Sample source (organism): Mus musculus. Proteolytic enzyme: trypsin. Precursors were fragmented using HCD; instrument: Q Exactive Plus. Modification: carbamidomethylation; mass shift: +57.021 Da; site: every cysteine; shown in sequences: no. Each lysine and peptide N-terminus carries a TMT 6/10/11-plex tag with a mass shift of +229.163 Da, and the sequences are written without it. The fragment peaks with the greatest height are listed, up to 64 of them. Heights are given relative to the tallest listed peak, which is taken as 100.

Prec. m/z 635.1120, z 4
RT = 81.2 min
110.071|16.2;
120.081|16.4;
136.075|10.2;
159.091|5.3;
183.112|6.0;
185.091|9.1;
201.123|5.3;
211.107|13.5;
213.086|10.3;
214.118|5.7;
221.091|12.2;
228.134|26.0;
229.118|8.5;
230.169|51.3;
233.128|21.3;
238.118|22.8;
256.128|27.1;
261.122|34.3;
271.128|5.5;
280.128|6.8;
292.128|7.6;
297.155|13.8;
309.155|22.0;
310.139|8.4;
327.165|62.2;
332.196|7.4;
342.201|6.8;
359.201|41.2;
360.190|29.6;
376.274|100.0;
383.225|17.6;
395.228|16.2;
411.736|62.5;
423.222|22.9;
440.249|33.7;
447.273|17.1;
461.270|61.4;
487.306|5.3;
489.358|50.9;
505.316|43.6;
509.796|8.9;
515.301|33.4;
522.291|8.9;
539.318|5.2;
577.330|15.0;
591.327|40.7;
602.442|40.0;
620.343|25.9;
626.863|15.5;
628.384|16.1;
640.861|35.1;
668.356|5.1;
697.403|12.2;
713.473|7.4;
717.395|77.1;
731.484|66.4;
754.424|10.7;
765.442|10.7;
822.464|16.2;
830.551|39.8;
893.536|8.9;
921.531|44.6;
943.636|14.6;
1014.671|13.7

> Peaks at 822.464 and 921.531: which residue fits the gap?
Here the gap is 99.067, a match for valine (V) with its residue mass of 99.068.

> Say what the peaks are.
mz,ion
376.274,y1
717.395,y4
411.736,b6++
461.270,b7++
230.169,tag ion
921.531,b7
505.316,y2
359.201,y4++
591.327,b9++
640.861,b10++
261.122,internal PY
515.301,b3
360.190,internal VPY
228.134,internal IN
620.343,y3
233.128,internal PY-CO
383.225,b5++
110.071,imm. H
822.464,b6
628.384,b4
697.403,b11++
765.442,b5
754.424,b12++
213.086,internal PD
136.075,imm. Y
185.091,internal PD-CO
893.536,a7
509.796,b8++
229.118,internal ID
342.201,internal IDI
183.112,internal VT-H2O
214.118,internal NV
487.306,a3
201.123,internal VT

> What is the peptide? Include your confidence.
GIDIHGVPYVINVTLPDEK
Estimated probability: 99%
Alternatives: none

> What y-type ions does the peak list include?
y1, y2, y3 and y4.

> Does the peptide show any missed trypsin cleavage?
No.

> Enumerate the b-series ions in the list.
b3, b4, b5, b6, b7, b8, b9, b10, b11 and b12.

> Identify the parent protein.
ATP-dependent RNA helicase DDX1 (Ddx1, Q91VR5), residues 578 to 596.